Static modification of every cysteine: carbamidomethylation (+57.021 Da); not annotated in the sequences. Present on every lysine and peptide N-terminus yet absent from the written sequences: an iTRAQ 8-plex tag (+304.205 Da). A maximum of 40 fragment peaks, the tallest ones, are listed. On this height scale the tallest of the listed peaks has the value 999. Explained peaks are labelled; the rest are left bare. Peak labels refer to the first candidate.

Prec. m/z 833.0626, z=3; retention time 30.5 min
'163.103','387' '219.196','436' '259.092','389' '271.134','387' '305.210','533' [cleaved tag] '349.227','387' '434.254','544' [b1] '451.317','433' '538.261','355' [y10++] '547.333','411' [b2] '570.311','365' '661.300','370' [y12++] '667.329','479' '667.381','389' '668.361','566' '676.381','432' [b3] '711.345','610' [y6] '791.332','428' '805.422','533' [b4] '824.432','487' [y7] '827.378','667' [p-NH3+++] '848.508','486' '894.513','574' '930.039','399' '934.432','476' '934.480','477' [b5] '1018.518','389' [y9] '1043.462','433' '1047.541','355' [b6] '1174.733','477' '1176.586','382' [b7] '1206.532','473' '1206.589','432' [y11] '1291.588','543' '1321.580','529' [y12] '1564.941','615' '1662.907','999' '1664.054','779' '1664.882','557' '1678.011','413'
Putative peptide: ELEEEIEN(deam)MGGHLNAYTSR
Probability correct: 0.70
Other possibilities: ELEEEIENMGGHLNAYTSR isolated at M+1 (prob. 0.20)
Precursor neutral mass: 2496.166 Da

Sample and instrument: The material is from Arachis hypogaea. The sample: run type: fraction series; material: shell; extract: high-pH reversed-phase peptide fraction; itraq channels: mixed treatment conditions. Protein digestion was performed with trypsin. Instrument for these spectra: TripleTOF 5600.